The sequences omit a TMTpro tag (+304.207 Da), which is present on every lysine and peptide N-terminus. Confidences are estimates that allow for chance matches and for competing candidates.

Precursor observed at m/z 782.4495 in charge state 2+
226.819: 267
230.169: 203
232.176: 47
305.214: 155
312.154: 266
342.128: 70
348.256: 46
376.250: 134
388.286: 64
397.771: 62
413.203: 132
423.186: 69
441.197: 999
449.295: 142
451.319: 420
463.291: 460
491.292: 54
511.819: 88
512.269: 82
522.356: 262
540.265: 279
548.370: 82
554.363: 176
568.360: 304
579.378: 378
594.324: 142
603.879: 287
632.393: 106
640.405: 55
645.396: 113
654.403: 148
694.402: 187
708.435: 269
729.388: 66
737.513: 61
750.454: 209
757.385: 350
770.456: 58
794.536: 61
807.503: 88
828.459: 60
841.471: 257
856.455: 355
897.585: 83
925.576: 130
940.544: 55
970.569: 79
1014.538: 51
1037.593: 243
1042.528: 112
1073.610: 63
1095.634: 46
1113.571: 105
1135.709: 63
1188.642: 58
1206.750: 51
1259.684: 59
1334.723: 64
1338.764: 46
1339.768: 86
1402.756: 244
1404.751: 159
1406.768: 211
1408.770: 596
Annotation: 451.319 -> y(1); 522.356 -> y(2); 708.435 -> y(3); 807.503 -> y(4); 970.569 -> y(5); 1188.642 -> y(7); 376.250 -> b(1); 594.324 -> b(3); 757.385 -> b(4); 856.455 -> b(5); 1042.528 -> b(6); 1113.571 -> b(7); 348.256 -> a(1); 729.388 -> a(4); 828.459 -> a(5); 1014.538 -> a(6); 305.214 -> tag ion
Interpretation: ASMYVWAK
Estimated probability: 99%
Molecular formula: C61[13C]14H116N12[15N]4O17S | Theoretical neutral mass: 1562.8776 Da | Bonds covered: 6 of 7 | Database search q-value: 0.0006
Further peaks fit a co-eluting peptide: KGMPIATPVFDGAK [z=3] - 579.378 -> y(3); 694.402 -> y(4); 794.536 -> b(2); 841.471 -> y(5); 925.576 -> b(3); 940.544 -> y(6); 1037.593 -> y(7); 1135.709 -> b(5); 1206.750 -> b(6)

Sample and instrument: Digestion: trypsin. These spectra were measured on Orbitrap Fusion Lumos.